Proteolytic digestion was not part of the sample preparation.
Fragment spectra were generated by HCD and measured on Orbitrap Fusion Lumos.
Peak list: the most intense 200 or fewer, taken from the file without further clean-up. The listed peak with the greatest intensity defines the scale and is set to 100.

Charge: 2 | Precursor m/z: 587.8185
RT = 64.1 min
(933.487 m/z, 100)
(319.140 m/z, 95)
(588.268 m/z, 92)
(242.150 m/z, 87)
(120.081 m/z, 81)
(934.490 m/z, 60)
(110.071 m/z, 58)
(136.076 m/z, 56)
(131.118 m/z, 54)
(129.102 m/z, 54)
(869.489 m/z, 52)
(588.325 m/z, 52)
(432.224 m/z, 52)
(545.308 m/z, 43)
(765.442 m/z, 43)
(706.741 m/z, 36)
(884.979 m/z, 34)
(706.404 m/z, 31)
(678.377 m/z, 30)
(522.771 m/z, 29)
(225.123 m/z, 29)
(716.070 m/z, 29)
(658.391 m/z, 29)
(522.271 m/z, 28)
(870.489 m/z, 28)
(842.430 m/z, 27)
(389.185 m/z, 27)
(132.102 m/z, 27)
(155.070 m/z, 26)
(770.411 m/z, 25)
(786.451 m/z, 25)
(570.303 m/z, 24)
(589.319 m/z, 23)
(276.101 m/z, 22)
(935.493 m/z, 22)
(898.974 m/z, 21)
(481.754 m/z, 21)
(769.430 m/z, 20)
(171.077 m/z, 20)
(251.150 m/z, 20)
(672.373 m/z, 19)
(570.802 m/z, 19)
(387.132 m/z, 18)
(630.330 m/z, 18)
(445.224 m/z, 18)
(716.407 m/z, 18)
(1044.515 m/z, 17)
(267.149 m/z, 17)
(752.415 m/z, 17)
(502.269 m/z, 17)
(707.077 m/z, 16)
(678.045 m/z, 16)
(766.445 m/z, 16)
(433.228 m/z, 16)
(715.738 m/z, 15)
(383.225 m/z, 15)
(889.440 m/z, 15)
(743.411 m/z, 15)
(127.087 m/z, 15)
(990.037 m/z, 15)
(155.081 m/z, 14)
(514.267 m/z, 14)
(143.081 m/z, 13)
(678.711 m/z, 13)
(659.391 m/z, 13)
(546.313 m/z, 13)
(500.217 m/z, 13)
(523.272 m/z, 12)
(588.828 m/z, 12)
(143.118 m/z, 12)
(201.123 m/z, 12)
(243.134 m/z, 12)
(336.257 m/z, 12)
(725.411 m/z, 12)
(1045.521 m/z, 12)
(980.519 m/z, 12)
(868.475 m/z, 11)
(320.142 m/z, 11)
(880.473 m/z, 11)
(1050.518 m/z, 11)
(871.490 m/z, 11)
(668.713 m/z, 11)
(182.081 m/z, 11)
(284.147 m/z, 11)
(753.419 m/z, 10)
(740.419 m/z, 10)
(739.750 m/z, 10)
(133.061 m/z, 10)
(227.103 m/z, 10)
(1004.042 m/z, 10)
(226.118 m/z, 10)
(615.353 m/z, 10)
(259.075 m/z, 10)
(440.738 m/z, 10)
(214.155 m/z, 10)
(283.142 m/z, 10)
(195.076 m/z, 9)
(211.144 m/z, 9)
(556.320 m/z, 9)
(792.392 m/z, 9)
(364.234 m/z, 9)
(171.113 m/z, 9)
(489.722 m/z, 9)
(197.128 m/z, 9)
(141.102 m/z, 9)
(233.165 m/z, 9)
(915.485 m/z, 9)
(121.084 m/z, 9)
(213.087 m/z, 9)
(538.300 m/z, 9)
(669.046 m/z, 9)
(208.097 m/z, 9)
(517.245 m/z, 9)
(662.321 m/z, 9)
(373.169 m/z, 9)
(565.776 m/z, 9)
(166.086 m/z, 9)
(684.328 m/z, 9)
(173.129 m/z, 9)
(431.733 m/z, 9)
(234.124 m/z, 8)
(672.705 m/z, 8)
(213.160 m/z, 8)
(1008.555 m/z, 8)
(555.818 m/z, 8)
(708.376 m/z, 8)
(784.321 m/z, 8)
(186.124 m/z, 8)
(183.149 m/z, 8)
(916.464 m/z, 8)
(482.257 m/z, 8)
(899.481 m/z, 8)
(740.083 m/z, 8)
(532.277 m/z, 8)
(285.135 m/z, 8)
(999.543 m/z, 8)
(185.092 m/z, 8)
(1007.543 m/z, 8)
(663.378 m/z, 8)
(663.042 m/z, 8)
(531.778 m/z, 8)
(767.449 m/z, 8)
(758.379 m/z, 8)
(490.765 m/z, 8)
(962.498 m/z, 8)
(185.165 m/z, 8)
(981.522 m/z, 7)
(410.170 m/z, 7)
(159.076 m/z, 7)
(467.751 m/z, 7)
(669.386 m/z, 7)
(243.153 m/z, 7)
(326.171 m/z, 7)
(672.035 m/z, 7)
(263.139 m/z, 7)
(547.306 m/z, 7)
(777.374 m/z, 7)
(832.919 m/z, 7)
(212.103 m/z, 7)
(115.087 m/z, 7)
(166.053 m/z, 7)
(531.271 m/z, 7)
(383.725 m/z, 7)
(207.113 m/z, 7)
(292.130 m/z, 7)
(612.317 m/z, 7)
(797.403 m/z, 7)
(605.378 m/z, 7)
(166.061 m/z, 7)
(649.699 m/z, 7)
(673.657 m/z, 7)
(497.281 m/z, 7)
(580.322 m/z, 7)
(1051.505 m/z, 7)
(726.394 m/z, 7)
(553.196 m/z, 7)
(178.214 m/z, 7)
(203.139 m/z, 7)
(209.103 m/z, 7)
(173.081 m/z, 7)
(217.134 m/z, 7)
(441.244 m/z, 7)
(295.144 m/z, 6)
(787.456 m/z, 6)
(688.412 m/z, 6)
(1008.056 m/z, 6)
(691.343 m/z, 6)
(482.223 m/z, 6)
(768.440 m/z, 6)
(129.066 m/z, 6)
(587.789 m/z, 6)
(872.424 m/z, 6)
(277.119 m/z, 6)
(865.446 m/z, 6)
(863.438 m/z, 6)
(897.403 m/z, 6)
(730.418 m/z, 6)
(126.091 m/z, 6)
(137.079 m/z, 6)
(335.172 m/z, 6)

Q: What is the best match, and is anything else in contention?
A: LQM[Oxidation]QLILHY
Assignment confidence: confident
Alternative assignments: nothing close

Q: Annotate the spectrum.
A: 182.081 y1 | 319.140 y2 | 432.224 y3 | 545.308 y4 | 658.391 y5 | 786.451 y6 | 933.487 y7 | 531.271 y8(2+) | 242.150 b2 | 389.185 b3 | 517.245 b4 | 630.330 b5 | 743.411 b6 | 497.281 b8(2+) | 769.430 y6-NH3 | 869.489 y7-CH4SO | 916.464 y7-NH3 | 1044.515 y8-NH3 | 225.123 b2-NH3 | 500.217 b4-NH3 | 612.317 b5-H2O | 214.155 a2 | 555.818 p-CH4SO(2+) | 364.234 internal-ILH | 502.269 internal-M[Oxidation]QLI | 110.071 imm H | 136.076 imm Y | 137.079 imm Y isotope | 243.153 b2 isotope | 320.142 y2 isotope | 433.228 y3 isotope | 546.313 y4 isotope | 556.320 p-CH4SO(2+) isotope | 659.391 y5 isotope | 787.456 y6 isotope | 870.489 y7-CH4SO isotope | 871.490 y7-CH4SO 2nd isotope | 934.490 y7 isotope | 935.493 y7 2nd isotope | 1045.521 y8-NH3 isotope

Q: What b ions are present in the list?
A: b2, b3, b4, b5, b6 and b8.